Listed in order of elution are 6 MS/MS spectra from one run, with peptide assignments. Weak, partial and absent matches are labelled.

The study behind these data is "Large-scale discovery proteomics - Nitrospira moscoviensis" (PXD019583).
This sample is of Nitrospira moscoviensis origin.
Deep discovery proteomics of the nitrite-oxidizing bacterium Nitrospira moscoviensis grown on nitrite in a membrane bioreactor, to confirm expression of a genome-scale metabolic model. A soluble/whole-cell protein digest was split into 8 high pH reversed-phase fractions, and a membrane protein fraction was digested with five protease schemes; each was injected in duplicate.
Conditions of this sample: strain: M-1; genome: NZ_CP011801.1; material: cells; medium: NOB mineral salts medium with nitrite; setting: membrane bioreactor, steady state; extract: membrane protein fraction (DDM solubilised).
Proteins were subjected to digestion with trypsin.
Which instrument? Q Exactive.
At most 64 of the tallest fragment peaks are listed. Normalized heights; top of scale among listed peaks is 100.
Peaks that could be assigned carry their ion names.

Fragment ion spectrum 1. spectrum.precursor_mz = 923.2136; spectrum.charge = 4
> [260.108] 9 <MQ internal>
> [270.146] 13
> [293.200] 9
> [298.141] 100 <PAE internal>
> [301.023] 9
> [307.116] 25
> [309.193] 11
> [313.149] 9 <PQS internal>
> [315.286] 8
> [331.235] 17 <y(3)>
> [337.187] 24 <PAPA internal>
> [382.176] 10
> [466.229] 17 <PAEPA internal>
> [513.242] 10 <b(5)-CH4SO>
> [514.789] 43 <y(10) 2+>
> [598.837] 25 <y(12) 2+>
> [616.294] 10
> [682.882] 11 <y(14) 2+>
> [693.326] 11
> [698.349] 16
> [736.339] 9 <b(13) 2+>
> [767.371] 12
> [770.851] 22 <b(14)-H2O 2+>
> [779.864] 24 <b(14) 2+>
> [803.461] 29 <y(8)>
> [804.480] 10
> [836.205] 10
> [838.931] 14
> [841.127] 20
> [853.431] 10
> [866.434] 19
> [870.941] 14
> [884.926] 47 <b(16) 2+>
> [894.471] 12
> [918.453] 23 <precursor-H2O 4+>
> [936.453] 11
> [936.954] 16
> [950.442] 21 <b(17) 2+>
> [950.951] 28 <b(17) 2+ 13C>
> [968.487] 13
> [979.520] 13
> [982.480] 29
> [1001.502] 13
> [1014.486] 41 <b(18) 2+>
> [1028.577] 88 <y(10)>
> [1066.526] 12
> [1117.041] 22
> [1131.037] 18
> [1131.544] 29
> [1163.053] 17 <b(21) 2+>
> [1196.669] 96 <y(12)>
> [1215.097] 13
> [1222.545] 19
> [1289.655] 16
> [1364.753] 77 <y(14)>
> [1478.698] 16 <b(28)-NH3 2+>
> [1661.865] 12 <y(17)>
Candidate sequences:
1. TM[+15.9949]RGDRFQFTGASSPLMQPAEPAPAPQSSQAVLAK selected as M+1, 0.90
Molecular formula: C159H254N46O51S2
Cleavages seen: 10 of 34
Source protein: OmpA-like domain-containing protein (NITMOv2_0169, A0A0K2G6X2)
Position in protein: 244-278
Order taken from the database: T1-S13, P15-L16, P19-E21, P22-A23, P24-A25, P26-Q27, S28-V32, L33-K35

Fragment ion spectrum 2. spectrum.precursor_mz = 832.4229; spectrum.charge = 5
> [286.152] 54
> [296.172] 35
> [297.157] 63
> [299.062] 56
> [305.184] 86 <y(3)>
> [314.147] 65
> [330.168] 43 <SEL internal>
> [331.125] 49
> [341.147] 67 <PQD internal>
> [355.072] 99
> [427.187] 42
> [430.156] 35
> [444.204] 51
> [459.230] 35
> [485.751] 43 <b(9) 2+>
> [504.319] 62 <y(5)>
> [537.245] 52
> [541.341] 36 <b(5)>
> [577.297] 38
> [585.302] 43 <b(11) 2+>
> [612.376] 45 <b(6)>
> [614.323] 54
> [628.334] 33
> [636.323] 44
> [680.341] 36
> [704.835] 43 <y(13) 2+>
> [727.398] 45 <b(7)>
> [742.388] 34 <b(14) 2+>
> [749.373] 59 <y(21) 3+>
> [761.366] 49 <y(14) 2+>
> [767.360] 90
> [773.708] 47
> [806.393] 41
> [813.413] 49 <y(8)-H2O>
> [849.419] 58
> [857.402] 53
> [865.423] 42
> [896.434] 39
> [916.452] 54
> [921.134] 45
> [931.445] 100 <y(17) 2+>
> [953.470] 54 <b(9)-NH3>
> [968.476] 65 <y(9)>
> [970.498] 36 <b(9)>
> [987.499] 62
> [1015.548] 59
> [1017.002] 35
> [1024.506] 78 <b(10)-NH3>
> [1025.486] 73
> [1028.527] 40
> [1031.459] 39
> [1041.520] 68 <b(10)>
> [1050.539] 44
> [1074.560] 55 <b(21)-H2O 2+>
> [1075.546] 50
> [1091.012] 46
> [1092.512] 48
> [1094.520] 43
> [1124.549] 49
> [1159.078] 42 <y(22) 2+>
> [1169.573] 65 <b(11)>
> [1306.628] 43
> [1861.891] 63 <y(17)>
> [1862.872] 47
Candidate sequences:
1. IAKDLADNEAQINSELLAAQGKPQDIGGYYHPDDAKASK selected as M+3, 0.90
Molecular formula: C180H284N50O63
Cleavages seen: 15 of 38
Source protein: Isocitrate dehydrogenase [NADP] (idh, A0A0K2G8E9)
Position in protein: 688-726
Order taken from the database: I1-L5, N8-E9, I12-S14, E15-L17, A19-K22, P23-D25, G27-Y30, H31-D34, A35-K36, A37-K39

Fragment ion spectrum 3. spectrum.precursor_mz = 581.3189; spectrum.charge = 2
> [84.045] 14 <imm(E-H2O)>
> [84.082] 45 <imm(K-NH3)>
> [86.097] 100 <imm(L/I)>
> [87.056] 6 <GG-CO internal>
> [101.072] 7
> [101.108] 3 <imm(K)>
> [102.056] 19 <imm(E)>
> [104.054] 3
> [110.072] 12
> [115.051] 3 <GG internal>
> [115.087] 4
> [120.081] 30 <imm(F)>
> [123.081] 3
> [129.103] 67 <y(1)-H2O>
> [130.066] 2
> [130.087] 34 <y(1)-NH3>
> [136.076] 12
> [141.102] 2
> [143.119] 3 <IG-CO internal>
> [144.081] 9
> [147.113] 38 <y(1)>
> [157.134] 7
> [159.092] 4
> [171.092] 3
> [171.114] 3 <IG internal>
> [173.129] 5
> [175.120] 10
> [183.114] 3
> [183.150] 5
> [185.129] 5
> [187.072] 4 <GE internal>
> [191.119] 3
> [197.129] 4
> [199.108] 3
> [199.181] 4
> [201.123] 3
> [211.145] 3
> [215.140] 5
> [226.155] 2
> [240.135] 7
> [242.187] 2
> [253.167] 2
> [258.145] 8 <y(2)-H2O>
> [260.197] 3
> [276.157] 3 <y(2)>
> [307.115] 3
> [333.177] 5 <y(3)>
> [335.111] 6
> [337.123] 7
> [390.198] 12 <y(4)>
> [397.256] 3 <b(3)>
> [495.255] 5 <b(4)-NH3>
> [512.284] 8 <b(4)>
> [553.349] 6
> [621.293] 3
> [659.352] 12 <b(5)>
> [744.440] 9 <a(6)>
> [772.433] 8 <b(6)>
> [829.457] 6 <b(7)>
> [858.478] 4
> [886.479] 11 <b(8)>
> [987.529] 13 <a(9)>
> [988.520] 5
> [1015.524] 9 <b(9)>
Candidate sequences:
1. [+27.9949]-VLRDFIGGEK, 0.85
2. other, 0.15
Molecular formula: C52H84N14O16
Cleavages seen: 7 of 9
Source protein: Multifunctional fusion protein (rplJL, A0A0K2G9H7)
Position in protein: 93-102
Order taken from the database: V1-R3

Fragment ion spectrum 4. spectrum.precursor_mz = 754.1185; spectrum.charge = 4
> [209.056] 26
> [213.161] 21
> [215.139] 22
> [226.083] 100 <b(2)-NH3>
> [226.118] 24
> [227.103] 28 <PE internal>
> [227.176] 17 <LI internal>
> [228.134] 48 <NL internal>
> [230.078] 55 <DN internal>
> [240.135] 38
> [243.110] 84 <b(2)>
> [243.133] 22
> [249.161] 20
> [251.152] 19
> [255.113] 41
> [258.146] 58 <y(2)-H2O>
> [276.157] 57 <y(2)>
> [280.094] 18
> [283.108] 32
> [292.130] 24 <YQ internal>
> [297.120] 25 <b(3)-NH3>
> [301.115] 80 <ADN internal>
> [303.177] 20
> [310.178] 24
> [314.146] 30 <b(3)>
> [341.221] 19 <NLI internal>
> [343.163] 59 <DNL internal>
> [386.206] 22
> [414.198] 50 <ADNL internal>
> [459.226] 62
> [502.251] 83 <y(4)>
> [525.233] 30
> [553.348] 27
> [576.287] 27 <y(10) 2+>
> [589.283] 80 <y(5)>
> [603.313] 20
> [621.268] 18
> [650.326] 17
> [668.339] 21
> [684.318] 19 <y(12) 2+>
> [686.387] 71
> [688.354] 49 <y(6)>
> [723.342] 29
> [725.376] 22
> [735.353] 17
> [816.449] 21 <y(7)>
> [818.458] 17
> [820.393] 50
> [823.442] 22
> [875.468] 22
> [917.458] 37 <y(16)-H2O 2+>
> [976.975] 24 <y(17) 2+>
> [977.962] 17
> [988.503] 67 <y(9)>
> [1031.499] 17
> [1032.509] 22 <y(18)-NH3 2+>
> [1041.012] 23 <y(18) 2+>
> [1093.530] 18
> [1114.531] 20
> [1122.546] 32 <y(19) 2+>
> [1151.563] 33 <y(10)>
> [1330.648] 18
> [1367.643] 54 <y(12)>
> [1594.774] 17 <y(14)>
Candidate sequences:
1. NQADNLIYQTEKNISEYGDKVSPEEK selected as M+1, 0.90
2. NQADN[+0.9840]LIYQTEKNISEYGDKVSPEEK, 0.05
Molecular formula: C129H202N34O49
Cleavages seen: 14 of 25
Source protein: Chaperone protein DnaK (dnaK, A0A0K2GDF1)
Position in protein: 532-557
Order taken from the database: N1-Q2, D4-I7, T10-K12, N13-I14, S15-E16, G18-D19, P23-E24, E25-K26

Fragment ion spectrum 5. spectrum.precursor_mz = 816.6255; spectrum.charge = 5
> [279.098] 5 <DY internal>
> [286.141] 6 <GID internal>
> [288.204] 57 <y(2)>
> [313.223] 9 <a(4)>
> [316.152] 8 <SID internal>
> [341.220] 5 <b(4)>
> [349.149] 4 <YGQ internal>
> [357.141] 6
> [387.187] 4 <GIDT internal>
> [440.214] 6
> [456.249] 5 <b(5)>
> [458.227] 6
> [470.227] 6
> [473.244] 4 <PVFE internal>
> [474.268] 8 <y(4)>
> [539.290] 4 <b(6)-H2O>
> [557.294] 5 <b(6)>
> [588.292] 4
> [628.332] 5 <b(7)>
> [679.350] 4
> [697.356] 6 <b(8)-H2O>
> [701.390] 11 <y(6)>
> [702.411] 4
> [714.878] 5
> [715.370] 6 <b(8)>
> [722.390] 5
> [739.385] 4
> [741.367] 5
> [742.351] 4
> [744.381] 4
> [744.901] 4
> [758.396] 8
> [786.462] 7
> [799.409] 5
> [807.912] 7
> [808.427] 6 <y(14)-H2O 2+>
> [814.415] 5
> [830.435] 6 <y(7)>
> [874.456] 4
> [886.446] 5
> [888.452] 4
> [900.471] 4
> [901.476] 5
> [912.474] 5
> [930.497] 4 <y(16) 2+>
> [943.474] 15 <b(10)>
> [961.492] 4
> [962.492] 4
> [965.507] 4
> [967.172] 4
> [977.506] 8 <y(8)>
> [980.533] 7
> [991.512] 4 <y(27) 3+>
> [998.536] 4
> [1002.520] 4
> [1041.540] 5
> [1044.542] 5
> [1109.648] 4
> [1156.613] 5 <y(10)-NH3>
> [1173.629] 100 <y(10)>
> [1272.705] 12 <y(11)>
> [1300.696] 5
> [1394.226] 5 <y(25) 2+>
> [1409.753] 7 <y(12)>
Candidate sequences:
1. AVGIDTASIDYGQSTGFEAHVVLLSHHVPVFENLADLR selected as M+1, 0.90
Molecular formula: C183H281N49O57
Cleavages seen: 17 of 37
Source protein: Putative cyclase (NITMOv2_2228, A0A0K2GCQ4)
Position in protein: 206-243
Order taken from the database: A1-I4, I9-D10, G12-Q13, S14-V22, L23-H26, P29-V30, N33-L34, A35-D36, L37-R38

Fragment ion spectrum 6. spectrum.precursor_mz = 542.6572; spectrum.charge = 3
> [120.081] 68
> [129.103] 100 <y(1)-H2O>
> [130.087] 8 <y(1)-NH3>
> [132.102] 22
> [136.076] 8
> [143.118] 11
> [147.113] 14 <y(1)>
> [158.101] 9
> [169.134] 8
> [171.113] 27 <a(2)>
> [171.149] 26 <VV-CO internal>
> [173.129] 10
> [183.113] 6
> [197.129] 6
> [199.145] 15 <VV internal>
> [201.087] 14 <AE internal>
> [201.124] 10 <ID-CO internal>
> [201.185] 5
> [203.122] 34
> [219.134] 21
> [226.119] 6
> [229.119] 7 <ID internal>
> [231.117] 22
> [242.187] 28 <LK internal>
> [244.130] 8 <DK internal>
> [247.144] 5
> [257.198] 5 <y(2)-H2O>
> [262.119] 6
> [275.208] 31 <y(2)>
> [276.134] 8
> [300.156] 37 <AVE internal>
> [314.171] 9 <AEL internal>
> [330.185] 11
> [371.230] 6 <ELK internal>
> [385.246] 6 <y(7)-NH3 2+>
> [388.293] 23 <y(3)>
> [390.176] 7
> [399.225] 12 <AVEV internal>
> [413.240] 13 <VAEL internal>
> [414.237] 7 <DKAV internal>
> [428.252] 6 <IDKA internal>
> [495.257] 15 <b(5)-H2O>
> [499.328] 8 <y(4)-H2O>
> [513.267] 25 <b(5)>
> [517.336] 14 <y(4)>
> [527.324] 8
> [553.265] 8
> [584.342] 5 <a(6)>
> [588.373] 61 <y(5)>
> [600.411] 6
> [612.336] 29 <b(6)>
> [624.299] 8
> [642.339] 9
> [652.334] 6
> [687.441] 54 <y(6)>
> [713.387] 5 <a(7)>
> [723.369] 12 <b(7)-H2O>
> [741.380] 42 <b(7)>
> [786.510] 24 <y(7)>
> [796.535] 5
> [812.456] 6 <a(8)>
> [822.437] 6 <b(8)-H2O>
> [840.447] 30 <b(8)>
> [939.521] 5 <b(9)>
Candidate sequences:
1. [+27.9949]-GIDKAVEVVVAELKK, 0.30
2. other, 0.70